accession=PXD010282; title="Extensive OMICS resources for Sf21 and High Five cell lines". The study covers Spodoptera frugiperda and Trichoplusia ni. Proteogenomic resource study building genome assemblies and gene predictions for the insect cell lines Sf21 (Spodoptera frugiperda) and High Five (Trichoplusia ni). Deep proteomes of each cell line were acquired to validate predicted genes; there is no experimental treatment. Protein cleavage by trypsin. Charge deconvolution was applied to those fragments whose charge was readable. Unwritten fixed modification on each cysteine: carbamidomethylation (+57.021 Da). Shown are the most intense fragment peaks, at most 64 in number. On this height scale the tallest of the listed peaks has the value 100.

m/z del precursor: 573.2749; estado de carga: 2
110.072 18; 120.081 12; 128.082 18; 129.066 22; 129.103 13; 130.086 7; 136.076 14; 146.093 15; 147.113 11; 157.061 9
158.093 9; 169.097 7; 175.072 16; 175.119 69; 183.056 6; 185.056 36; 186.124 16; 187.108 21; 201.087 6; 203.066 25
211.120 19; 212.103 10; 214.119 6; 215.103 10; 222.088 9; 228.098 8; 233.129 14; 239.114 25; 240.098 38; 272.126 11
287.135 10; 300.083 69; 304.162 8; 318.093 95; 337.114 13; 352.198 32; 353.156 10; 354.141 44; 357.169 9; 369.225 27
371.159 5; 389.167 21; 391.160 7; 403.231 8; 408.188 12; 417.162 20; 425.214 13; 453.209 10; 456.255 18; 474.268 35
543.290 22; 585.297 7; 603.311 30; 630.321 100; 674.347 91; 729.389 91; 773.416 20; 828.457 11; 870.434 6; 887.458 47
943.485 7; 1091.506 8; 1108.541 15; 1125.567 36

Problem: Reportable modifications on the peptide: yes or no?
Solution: None.

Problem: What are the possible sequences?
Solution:
#1 DSDVVSSSPPR | 99%

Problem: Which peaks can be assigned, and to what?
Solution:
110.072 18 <?>; 120.081 12 <?>; 128.082 18 <?>; 129.066 22 <?>; 129.103 13 <?>; 130.086 7 <?>; 136.076 14 <?>; 146.093 15 <?>; 147.113 11 <?>; 157.061 9 <?>
158.093 9 <y1-17>; 169.097 7 <int(VS-18)>; 175.072 16 <a2>; 175.119 69 <y1>; 183.056 6 <?>; 185.056 36 <b2-18>; 186.124 16 <?>; 187.108 21 <int(VS)>; 201.087 6 <?>; 203.066 25 <b2>
211.120 19 <?>; 212.103 10 <?>; 214.119 6 <?>; 215.103 10 <int(DV)>; 222.088 9 <?>; 228.098 8 <?>; 233.129 14 <?>; 239.114 25 <?>; 240.098 38 <?>; 272.126 11 <int(SSP)>
287.135 10 <?>; 300.083 69 <b3-18>; 304.162 8 <?>; 318.093 95 <b3>; 337.114 13 <?>; 352.198 32 <y3-17>; 353.156 10 <?>; 354.141 44 <?>; 357.169 9 <?>; 369.225 27 <y3>
371.159 5 <?>; 389.167 21 <a4>; 391.160 7 <?>; 403.231 8 <?>; 408.188 12 <?>; 417.162 20 <b4>; 425.214 13 <?>; 453.209 10 <?>; 456.255 18 <y4>; 474.268 35 <?>
543.290 22 <y5>; 585.297 7 <?>; 603.311 30 <?>; 630.321 100 <y6>; 674.347 91 <?>; 729.389 91 <y7>; 773.416 20 <?>; 828.457 11 <y8>; 870.434 6 <?>; 887.458 47 <?>
943.485 7 <y9>; 1091.506 8 <?>; 1108.541 15 <?>; 1125.567 36 <?>